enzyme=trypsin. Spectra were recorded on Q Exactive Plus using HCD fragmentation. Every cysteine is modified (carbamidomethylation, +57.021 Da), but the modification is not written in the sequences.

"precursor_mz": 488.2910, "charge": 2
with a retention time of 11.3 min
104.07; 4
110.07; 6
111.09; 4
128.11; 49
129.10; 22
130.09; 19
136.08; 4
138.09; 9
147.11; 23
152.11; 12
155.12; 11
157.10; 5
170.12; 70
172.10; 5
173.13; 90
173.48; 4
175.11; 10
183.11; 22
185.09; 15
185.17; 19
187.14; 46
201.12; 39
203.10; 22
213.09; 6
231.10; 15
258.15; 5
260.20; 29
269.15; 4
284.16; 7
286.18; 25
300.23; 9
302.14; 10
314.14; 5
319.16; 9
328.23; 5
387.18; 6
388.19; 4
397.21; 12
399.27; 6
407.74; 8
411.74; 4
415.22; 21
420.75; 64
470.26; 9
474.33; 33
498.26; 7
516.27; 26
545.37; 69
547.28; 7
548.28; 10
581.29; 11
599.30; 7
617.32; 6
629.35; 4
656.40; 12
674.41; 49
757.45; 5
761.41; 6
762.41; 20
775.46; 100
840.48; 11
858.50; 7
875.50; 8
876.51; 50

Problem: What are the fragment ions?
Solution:
147.11,y1 +K
260.20,y2 +L
474.33,y3 +K(hib)
545.37,y4 +A
674.41,y5 +E
775.46,y6 +T
876.51,y7 +T
201.12,b2 +VT
129.10,y1-18
130.09,y1-17
656.40,y5-18
757.45,y6-18
858.50,y7-18
183.11,b2-18
284.16,b3-18
173.13,a2
175.11,internal TT-28
185.09,internal TT-18
203.10,internal TT
213.09,internal TE-18
231.10,internal TE
286.18,internal AK(hib)
300.23,internal K(hib)L-28
302.14,internal TEA
328.23,internal K(hib)L
397.21,internal EAK(hib)-18
415.22,internal EAK(hib)
516.27,internal TEAK(hib)

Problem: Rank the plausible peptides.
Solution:
- VTTEAK(hib)LK	90%

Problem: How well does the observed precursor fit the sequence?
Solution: We calculate m/z 488.2897, so the error is +2.7 ppm.

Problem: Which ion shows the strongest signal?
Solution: The m/z 775.46 peak is y6, meaning the last 6 residues (TEAKLK), charge 1+.

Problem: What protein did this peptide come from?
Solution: Myosin-9 (Myh9, Q8VDD5), residues 967 to 974.

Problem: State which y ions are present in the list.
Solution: y1, y2, y3, y4, y5, y6 and y7.